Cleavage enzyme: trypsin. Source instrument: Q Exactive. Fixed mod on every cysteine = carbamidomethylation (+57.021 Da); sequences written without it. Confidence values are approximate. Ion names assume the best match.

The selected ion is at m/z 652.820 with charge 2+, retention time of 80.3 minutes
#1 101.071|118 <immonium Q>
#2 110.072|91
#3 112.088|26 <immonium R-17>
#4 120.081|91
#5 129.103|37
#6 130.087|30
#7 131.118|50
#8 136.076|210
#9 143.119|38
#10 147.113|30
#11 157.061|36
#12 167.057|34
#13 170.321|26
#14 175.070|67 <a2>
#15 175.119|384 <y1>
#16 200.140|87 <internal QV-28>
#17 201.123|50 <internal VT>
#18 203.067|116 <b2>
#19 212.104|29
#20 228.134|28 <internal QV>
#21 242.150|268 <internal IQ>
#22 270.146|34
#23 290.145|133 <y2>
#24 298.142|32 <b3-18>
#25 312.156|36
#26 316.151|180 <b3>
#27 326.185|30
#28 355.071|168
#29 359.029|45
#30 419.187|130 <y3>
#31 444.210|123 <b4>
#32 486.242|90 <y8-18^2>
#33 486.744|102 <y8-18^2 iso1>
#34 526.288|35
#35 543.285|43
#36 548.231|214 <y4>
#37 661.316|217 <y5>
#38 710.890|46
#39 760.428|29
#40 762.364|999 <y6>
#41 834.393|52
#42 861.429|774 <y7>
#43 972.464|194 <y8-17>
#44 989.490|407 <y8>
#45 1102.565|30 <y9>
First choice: SDIQVTLEEDR
P(correct): 0.99
Competing matches: none
PTMs: none
Chemical formula: C53H89N15O23
Calculated mass: 1303.6256 Da
Precursor neutral mass: 1303.625 Da